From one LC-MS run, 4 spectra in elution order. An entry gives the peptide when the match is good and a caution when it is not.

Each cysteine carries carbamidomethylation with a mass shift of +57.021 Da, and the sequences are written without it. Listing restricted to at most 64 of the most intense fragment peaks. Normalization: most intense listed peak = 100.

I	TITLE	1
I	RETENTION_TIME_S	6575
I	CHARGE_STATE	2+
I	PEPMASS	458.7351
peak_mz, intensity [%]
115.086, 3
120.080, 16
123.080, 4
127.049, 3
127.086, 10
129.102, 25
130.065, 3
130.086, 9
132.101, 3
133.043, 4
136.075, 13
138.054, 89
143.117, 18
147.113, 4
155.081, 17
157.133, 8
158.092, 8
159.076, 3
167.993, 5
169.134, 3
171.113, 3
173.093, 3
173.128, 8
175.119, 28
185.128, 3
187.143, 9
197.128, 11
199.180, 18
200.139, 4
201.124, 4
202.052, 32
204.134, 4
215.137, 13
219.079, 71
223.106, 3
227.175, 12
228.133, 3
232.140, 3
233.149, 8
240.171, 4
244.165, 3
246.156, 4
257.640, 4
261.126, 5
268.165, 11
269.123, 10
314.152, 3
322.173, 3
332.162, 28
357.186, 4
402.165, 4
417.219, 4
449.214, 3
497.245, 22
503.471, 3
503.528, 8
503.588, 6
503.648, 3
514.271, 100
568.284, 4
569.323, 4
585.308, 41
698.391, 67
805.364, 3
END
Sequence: M[Oxidation]ALNPQAR - uncertain, 55%
Interpreted peaks:
155.081  b2-CH4SO
158.092  y1-NH3
175.119  y1
219.079  b2
246.156  y2
268.165  b3-CH4SO
314.152  b3-H2O
332.162  b3
357.186  y3-NH3
568.284  y5-NH3
585.308  y5
698.391  y6

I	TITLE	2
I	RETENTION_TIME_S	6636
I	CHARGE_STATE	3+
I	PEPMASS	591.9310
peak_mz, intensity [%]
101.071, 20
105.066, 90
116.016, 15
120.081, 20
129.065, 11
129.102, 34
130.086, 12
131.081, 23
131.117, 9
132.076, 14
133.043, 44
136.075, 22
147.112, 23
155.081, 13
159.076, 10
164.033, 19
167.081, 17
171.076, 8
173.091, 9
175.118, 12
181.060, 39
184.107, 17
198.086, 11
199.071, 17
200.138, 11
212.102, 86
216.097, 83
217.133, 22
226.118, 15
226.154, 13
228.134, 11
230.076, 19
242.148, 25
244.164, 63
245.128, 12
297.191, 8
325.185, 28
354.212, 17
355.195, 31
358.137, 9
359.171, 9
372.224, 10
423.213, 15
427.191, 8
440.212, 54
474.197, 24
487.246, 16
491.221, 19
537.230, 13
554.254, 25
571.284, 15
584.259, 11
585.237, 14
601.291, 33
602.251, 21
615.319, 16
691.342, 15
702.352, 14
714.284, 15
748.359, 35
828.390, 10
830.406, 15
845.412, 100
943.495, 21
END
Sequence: SQPNLDNCPFNDQPK - secure, 99%
Precursor mass error: -4.3 ppm
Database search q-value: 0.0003
Interpreted peaks:
101.071  Imm-Q
120.081  Imm-F
129.102  y1-H2O
130.086  y1-NH3
133.043  Imm-C(cam)
147.112  y1
198.086  b2-H2O
199.071  b2-NH3
216.097  b2
226.154  y2-H2O
244.164  y2
325.185  int PNL
354.212  y3-H2O
355.195  y3-NH3
358.137  int NDQ
359.171  int PFN
372.224  y3
423.213  y7++
427.191  b4
440.212  int PNLD
474.197  int PFND
487.246  y4
554.254  int PNLDN
584.259  y5-NH3
601.291  y5
602.251  int PFNDQ
714.284  int PNLDNC
748.359  y6
828.390  y7-NH3
845.412  y7

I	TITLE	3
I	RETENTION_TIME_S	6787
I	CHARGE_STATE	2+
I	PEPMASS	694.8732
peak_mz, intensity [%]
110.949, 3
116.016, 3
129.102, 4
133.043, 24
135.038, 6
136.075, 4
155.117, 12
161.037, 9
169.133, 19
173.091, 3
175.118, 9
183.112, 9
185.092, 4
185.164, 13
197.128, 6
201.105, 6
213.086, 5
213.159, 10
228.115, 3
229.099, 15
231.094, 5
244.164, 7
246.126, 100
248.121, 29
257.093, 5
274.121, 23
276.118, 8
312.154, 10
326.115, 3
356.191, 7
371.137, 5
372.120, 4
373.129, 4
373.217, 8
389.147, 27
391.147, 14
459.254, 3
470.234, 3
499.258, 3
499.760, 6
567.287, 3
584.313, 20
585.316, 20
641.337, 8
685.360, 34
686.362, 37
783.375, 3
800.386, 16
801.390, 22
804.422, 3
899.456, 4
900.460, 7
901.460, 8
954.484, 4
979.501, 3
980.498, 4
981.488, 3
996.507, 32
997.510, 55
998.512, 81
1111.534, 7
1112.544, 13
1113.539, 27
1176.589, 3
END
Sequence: VLATAEVM[Oxidation]VSQPK - probable, 90%
Precursor mass error: -4.5 ppm
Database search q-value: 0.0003
Interpreted peaks:
129.102  y1-H2O
185.164  a2
213.159  b2
244.164  y2
459.254  y4
585.316  b6
686.362  precursor-NH3++
804.422  y7
1176.589  y11

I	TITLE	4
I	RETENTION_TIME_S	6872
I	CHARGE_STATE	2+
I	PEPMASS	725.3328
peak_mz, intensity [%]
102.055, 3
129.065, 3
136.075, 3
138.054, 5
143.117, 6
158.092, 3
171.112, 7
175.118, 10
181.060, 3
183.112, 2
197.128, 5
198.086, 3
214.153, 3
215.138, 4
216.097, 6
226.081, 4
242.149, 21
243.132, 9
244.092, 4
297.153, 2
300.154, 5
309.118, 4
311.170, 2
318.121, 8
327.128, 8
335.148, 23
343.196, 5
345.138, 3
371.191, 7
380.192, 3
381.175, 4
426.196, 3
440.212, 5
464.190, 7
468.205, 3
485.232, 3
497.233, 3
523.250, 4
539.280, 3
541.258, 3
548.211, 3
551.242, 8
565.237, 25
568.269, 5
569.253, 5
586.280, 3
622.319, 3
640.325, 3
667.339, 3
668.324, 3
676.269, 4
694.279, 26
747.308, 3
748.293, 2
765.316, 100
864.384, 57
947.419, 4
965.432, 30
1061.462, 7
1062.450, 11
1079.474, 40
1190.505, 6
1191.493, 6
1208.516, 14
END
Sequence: AGLENTVAETECR - secure, 99%
Precursor mass error: -3.8 ppm
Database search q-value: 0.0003
Interpreted peaks:
102.055  Imm-E
129.065  b2
143.117  int GL-CO
158.092  y1-NH3
171.112  int GL
175.118  y1
198.086  int NT-H2O
214.153  a3
215.138  int LE-CO
216.097  int NT
226.081  int EN-H2O
242.149  b3
243.132  int LE
244.092  int EN
300.154  int GLE
318.121  y2-NH3
327.128  int ENT-H2O
335.148  y2
343.196  a4
345.138  int ENT
371.191  b4
464.190  y3
468.205  b5-NH3
485.232  b5
548.211  y4-NH3
565.237  y4
568.269  b6-H2O
569.253  b6-NH3
586.280  b6
667.339  b7-H2O
668.324  b7-NH3
676.269  y5-H2O
694.279  y5
747.308  y6-H2O
748.293  y6-NH3
765.316  y6
864.384  y7
947.419  y8-H2O
965.432  y8
1061.462  y9-H2O
1062.450  y9-NH3
1079.474  y9
1190.505  y10-H2O
1191.493  y10-NH3
1208.516  y10

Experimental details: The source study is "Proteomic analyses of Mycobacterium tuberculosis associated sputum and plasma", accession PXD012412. The study's record names Mycobacterium tuberculosis and Homo sapiens. Proteins digested by filter-aided sample preparation (FASP) with trypsin; shotgun LC-MS/MS on an Ultimate 3000 nano-LC coupled to a Q Exactive mass spectrometer, data-dependent acquisition. Sample conditions: extract: FASP tryptic digest. Proteins were cut into peptides with trypsin. MS2 spectra: HCD, acquired on Q Exactive.